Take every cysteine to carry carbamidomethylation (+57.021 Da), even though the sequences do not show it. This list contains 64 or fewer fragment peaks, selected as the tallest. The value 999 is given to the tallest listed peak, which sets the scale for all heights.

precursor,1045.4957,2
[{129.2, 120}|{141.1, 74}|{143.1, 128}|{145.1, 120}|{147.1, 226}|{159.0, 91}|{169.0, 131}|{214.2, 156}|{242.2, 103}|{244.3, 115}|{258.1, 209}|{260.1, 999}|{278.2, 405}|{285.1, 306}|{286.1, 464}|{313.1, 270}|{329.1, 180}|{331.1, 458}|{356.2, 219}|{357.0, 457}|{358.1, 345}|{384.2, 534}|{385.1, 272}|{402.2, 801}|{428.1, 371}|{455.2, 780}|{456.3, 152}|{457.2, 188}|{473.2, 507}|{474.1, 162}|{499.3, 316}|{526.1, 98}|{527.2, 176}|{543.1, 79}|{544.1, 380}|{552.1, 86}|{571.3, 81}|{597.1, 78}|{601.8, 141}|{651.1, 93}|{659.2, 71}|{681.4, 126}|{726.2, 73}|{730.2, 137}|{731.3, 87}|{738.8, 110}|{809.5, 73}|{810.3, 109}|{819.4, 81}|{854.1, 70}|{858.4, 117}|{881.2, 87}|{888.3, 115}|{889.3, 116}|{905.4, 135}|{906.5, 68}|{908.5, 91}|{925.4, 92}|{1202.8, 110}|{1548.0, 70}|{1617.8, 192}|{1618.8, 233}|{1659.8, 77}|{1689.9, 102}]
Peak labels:
ion	m/z
y1-H2O	129.2
b2	145.1
y1	147.1
b3-H2O	242.2
b3	260.1
y2	278.2
b4-H2O	313.1
b4	331.1
b5-H2O	384.2
b5	402.2
b6-H2O	455.2
b6-H2O isotope	456.3
b6	473.2
b6 isotope	474.1
b7-H2O	526.1
b7	544.1
b8-H2O	597.1
y10²⁺	601.8
b9	730.2
y15²⁺	809.5
b11	888.3
y7	905.4
y7 isotope	906.5
y15	1617.8
y15 isotope	1618.8
Assignment: SGDAAAAADASPSLNREEVMK
Probability correct: 0.99
Modified residues: none; Chemical formula: C84H140N26O34S; Calculated monoisotopic mass: 2088.9746 Da; Measured neutral mass: 2088.977 Da

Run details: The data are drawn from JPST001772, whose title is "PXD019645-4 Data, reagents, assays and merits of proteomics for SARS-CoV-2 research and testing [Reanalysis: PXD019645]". Peptides were produced with trypsin as the protease. Instrument | Orbitrap Fusion Lumos. Low-resolution MS/MS; allow 0.5 m/z on fragment masses.